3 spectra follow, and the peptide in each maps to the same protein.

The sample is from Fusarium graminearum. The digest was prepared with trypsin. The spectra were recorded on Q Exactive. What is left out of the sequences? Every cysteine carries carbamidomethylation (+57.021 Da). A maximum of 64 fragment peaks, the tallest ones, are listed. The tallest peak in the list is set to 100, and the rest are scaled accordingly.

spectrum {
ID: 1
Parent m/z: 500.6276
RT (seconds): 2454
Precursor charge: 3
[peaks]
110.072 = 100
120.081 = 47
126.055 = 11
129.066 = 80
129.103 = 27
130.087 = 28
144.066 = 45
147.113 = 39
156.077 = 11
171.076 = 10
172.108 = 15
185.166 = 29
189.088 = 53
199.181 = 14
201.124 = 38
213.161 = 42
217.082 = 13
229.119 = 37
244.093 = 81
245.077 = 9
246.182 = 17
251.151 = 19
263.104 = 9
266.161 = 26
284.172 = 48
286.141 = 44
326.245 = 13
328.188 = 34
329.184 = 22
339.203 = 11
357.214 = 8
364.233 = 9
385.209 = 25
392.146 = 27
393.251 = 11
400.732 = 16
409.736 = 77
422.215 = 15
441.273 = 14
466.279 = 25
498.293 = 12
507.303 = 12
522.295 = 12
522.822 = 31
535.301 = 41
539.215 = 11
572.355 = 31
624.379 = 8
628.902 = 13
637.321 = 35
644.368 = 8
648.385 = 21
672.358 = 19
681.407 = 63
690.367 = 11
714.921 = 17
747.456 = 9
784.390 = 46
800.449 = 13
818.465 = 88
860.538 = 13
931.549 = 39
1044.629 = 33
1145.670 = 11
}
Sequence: AGDLVLIHGNLLHK 0.99
Peak identities:
m/z 110.072: imm(H)
m/z 818.465: y7
m/z 244.093: b3
m/z 129.066: b2
m/z 409.736: y7^2
m/z 681.407: y6
m/z 284.172: y2
m/z 286.141: int. GDL
m/z 213.161: int. LV
m/z 931.549: y8
m/z 147.113: y1
m/z 201.124: int. DL-CO
m/z 229.119: int. DL
m/z 328.188: int. DLV
m/z 1044.629: y9
m/z 522.822: y9^2
m/z 572.355: y10^2
m/z 185.166: int. LV-CO
m/z 130.087: y1-NH3
m/z 129.103: y1-H2O
m/z 266.161: y2-H2O
m/z 466.279: y8^2
m/z 385.209: int. GDLV
m/z 251.151: int. IH
m/z 714.921: y13^2
m/z 422.215: int. IHGN
m/z 441.273: int. DLVL
m/z 628.902: y11^2
m/z 326.245: int. LVL
m/z 364.233: int. LIH
m/z 624.379: y5

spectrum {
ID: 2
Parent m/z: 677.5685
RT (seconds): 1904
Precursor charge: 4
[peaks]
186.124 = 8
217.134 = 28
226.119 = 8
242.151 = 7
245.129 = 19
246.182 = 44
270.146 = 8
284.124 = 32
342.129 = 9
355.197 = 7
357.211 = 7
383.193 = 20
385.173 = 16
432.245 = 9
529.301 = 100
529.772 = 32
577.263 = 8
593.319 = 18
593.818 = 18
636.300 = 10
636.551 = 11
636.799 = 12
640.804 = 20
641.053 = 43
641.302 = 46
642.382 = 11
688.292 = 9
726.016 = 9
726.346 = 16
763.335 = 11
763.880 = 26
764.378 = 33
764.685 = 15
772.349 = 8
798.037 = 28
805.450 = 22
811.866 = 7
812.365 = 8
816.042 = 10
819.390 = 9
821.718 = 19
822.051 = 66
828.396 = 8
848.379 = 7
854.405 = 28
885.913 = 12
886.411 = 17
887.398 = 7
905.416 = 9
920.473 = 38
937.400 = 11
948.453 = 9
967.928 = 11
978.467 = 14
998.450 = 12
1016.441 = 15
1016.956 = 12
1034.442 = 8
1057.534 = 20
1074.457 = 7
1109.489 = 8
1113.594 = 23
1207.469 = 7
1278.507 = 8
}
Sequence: FPATDGYGKDEPEDKHDYIPGEVK 0.99
Peak identities:
m/z 529.301: y5
m/z 641.302: y23^4 iso2
m/z 246.182: y2
m/z 641.053: y23^4 iso1
m/z 920.473: y8
m/z 764.378: y13^2 iso1
m/z 284.124: int. PGE
m/z 798.037: y21^3
m/z 217.134: a2
m/z 763.880: y13^2
m/z 805.450: y7
m/z 640.804: y23^4
m/z 1057.534: y9
m/z 383.193: int. PGEV
m/z 245.129: b2
m/z 821.718: y22^3
m/z 593.818: y10^2 iso1
m/z 593.319: y10^2
m/z 886.411: y15^2 iso1
m/z 385.173: int. PATD
m/z 726.346: y19^3 iso1
m/z 978.467: y17^2
m/z 885.913: y15^2
m/z 642.382: y6
m/z 726.016: y19^3
m/z 342.129: int. DEP
m/z 819.390: y14-H2O^2
m/z 432.245: y4
m/z 270.146: int. PAT
m/z 828.396: y14^2
m/z 357.211: y3-H2O

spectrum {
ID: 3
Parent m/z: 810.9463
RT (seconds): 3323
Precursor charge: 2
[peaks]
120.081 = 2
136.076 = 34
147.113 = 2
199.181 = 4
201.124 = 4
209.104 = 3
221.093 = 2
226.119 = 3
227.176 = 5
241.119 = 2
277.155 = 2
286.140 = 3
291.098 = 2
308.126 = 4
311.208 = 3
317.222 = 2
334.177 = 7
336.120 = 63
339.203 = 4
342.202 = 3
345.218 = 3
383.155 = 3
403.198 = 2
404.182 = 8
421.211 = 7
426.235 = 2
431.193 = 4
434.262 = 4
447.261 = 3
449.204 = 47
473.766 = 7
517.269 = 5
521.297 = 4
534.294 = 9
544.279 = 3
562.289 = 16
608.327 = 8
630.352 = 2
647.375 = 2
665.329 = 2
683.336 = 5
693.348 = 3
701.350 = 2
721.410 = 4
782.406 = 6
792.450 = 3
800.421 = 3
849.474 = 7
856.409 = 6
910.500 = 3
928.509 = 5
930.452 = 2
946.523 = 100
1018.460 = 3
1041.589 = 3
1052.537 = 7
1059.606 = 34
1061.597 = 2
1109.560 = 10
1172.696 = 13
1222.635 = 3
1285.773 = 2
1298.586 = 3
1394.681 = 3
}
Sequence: DGYLILPGALSSSTVK 0.99
Peak identities:
m/z 946.523: y10
m/z 336.120: b3
m/z 449.204: b4
m/z 1059.606: y11
m/z 136.076: imm(Y)
m/z 562.289: b5
m/z 1172.696: y12
m/z 534.294: a5
m/z 608.327: y6
m/z 473.766: y10^2
m/z 421.211: a4
m/z 849.474: y9
m/z 334.177: int. GYL
m/z 928.509: y10-H2O
m/z 227.176: int. LI
m/z 339.203: int. LPGA
m/z 521.297: y5
m/z 199.181: int. LI-CO
m/z 308.126: a3
m/z 721.410: y7
m/z 431.193: b4-H2O
m/z 201.124: int. LS
m/z 434.262: y4
m/z 1041.589: y11-H2O
m/z 226.119: int. PGA
m/z 447.261: int. GYLI
m/z 792.450: y8
m/z 544.279: b5-H2O
m/z 277.155: int. YL
m/z 221.093: int. GY
m/z 147.113: y1
m/z 426.235: int. PGALS
m/z 1285.773: y13

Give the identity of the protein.
Phytanoyl-CoA dioxygenase domain-containing protein 1 (FUG_LOCUS35034, A0A2H3G328, Gibberella zeae).

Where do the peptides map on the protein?
DGYLILPGALSSSTVK (18-33), FPATDGYGKDEPEDKHDYIPGEVK (225-248), AGDLVLIHGNLLHK (249-262).

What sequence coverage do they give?
Out of 305 residues, 54; that is 18%.